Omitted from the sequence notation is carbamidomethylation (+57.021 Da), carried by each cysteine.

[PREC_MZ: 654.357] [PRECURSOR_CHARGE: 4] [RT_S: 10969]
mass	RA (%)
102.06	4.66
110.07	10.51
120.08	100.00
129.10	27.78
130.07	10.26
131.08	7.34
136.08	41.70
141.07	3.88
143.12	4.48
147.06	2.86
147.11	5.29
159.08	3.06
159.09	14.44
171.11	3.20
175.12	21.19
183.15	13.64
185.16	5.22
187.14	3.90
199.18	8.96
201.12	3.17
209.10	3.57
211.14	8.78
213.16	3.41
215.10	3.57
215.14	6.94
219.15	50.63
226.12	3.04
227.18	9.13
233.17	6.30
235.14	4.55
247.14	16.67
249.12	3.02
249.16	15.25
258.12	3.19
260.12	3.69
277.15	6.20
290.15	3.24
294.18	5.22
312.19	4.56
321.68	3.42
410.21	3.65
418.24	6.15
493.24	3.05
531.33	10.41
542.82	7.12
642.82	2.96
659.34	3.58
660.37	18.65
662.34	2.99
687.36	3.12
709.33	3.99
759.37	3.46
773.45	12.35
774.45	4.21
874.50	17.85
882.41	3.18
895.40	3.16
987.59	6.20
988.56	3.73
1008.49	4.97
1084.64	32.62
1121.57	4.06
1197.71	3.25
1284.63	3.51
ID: FVYLDEKQHAWLPLTIEIKDR
Posterior probability: 99%
Modifications: none | Chemical formula: C123H188N30O33 | Share of listed intensity explained: 73% | Backbone bonds with an ion: 12 of 20 | Protein match: T-cell leukemia/lymphoma protein 1A (TCL1A, P56279) | Residues: 24-44 | Organism: Homo sapiens | Precursor neutral mass: 2613.399 Da | Residues whose order the peaks leave open: F1-V2, L4-W11
Peak labels:
y1: 175.12
y2: 290.15
y3: 418.24
y4: 531.33
y5: 660.37
y6: 773.45
y7: 874.50
y8: 987.59
y9: 1084.64
y9++: 542.82
y10: 1197.71
b2: 247.14
b3: 410.21
y5-H2O++: 321.68
a2: 219.15
int LP-CO: 183.15
int LT-CO: 187.14
int HA: 209.10
int LP: 211.14
int LT: 215.14
int YL-CO: 249.16
int AW: 258.12
int YL: 277.15
int PLT-H2O: 294.18
int PLT: 312.19
immonium E: 102.06
immonium H: 110.07
immonium F: 120.08
immonium Y: 136.08
immonium W: 159.09

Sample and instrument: Material from Homo sapiens was analysed. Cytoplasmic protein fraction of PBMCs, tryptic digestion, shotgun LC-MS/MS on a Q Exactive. Conditions of this sample: material: peripheral blood mononuclear cells; treatment: inflammatory stimulation; extract: cytoplasmic protein fraction; method: Q Exactive, shotgun LC-MS/MS. Enzymatic digestion was performed using trypsin. The spectra were recorded with HCD fragmentation.